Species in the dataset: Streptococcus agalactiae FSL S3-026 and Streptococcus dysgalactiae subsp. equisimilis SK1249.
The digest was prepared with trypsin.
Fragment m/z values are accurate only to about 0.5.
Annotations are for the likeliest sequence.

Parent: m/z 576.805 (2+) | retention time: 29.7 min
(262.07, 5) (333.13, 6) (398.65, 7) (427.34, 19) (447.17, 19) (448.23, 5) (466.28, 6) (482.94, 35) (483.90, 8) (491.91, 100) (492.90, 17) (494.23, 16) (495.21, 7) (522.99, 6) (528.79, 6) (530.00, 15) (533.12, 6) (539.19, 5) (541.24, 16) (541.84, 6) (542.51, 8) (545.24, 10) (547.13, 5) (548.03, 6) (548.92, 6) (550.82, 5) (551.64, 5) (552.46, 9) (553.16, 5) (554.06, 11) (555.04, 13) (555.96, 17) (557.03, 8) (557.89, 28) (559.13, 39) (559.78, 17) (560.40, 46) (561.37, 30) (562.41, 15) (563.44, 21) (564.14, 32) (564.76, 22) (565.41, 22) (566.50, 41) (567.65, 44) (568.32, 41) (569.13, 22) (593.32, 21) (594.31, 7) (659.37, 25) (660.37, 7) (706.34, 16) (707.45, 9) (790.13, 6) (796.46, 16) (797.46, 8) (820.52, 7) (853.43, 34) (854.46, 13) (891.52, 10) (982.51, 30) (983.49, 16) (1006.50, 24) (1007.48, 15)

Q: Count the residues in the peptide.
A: Its length is 11 residues.

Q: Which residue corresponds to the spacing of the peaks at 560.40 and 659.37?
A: Measured gap 98.97 versus residue mass 99.07: a match to valine (V).

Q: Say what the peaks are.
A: 262.07 is y2 | 333.13 is y3 | 447.17 is y4 | 560.40 is y5 | 659.37 is y6 | 796.46 is y7 | 398.65 is y7^2 | 853.43 is y8 | 427.34 is y8^2 | 982.51 is y9 | 491.91 is y9^2 | 541.24 is y10^2 | 494.23 is b5 | 593.32 is b6 | 706.34 is b7 | 820.52 is b8 | 891.52 is b9 | 1006.50 is b10 | 482.94 is y9-H2O^2 | 466.28 is a5 | 567.65 is precursor-H2O^2 | 448.23 is y4 isotope | 495.21 is b5 isotope | 594.31 is b6 isotope | 660.37 is y6 isotope | 707.45 is b7 isotope | 797.46 is y7 isotope | 854.46 is y8 isotope | 983.49 is y9 isotope | 1007.48 is b10 isotope

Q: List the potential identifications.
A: AVEGHVLNADK
Confidence: 99%

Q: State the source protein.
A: Oligopeptide ABC transporter, periplasmic oligopeptide-binding protein OppA (TC 3.A.1.5.1) (oppA, A0AB38VKJ5, Streptococcus agalactiae), residues 139 to 149; the same sequence is also encoded elsewhere (other genes: 2).

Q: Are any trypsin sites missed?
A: No missed sites.

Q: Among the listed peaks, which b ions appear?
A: b5, b6, b7, b8, b9 and b10.